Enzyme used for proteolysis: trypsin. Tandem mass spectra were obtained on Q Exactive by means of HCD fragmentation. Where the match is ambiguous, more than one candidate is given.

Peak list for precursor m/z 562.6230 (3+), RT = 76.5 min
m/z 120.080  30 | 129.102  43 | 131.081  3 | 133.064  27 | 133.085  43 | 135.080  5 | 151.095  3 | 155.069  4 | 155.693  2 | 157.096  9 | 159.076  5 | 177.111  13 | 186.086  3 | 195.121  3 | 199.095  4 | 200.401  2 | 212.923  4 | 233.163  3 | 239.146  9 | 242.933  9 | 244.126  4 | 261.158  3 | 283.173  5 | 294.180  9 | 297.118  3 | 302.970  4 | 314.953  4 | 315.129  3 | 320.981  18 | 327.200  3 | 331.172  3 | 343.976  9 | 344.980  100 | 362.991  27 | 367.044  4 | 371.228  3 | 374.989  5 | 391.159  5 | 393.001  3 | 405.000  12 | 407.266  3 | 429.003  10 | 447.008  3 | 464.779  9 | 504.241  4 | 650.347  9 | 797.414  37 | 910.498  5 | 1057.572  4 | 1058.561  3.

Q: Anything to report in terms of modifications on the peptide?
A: No, nothing to report.

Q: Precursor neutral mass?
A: Take the m/z, subtract 1.00728, multiply what remains by 3, and you get 1684.847 Da.

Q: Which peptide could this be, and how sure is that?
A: GVSAEGQFIFDQIFK
Posterior probability: 0.99

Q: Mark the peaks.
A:
m/z 120.080: imm F
m/z 129.102: a2
m/z 157.096: b2
m/z 244.126: b3
m/z 294.180: y2
m/z 297.118: int. EGQ-H2O
m/z 315.129: int. EGQ
m/z 391.159: int. FDQ
m/z 407.266: y3
m/z 504.241: int. IFDQ
m/z 650.347: y5
m/z 797.414: y6
m/z 910.498: y7
m/z 1057.572: y8

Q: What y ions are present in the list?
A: y2, y3, y5, y6, y7 and y8.